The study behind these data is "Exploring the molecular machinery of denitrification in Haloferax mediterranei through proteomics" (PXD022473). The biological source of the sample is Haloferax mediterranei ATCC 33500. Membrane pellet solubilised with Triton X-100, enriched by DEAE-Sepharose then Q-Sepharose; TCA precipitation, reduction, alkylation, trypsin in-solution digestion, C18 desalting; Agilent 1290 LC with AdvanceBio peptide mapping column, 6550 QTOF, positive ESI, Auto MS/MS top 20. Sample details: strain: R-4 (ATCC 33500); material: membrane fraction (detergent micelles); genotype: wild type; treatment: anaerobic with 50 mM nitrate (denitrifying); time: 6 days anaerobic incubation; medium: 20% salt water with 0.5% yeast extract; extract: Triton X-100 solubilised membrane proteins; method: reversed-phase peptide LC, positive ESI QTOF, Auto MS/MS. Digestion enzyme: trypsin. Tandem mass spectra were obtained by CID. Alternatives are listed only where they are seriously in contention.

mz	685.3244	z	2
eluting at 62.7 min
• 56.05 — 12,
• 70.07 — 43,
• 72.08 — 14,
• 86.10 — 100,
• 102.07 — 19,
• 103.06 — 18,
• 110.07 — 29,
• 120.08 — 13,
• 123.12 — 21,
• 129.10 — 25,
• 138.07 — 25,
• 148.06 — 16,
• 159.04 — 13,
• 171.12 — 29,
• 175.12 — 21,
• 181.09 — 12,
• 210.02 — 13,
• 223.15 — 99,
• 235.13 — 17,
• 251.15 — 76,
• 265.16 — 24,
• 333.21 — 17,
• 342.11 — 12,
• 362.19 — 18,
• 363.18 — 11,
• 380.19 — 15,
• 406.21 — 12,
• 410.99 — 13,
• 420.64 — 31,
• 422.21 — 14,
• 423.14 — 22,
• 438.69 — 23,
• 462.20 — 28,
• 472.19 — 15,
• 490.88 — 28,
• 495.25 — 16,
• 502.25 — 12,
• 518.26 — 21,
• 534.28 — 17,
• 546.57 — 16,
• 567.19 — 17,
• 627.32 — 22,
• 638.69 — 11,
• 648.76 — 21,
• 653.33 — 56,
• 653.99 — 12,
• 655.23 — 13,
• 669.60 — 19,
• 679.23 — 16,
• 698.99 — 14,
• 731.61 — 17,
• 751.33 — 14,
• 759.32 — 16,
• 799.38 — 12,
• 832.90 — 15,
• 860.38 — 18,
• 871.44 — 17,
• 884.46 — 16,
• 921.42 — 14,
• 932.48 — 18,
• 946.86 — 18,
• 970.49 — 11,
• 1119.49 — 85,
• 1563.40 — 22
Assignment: HIEM(ox)GMYGIFR
ID confidence: toss-up
Runners-up: HIEMGM(ox)YGIFR - long shot
Precursor neutral mass: 1368.634 Da
Fragment annotation (first sequence): Imm-L/I (86.10), Imm-H (110.07), y1 (175.12), a2 (223.15), b2 (251.15), b3 (380.19), y7++ (422.21), y9 (1119.49)